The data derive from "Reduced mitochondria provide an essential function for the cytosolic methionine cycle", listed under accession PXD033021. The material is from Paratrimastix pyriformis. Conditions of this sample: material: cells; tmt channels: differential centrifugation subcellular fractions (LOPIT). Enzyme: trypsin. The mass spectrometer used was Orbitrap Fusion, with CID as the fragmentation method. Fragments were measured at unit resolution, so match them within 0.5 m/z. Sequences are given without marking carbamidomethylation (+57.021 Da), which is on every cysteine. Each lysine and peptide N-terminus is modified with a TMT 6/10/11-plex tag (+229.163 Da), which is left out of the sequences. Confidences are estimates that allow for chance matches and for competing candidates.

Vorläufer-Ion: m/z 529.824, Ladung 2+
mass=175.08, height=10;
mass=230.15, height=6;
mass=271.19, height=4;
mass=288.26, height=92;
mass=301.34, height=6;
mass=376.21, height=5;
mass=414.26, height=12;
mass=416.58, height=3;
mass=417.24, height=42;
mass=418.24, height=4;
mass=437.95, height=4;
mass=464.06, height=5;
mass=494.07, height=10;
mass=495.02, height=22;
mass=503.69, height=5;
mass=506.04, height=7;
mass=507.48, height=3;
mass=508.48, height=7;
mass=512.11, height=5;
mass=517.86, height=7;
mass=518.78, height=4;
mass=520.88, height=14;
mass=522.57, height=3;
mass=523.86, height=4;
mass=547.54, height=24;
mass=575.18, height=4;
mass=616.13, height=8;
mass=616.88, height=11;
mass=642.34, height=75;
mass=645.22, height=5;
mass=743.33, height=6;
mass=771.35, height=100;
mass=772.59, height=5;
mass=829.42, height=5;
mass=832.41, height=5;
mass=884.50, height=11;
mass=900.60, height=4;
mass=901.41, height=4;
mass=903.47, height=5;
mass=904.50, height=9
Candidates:
  ALLDEIR (35%)
  AILDEIR (35%)
  ALLDELR (25%)
I/L variants: identical fragment masses.
Annotated peaks (best match): y1 (175.08) | y2-NH3 (271.19) | y2 (288.26) | b2 (414.26) | y3 (417.24) | y3 13C (418.24) | precursor-H2O^2 (520.88) | b4 (642.34) | b5 (771.35) | b6 (884.50)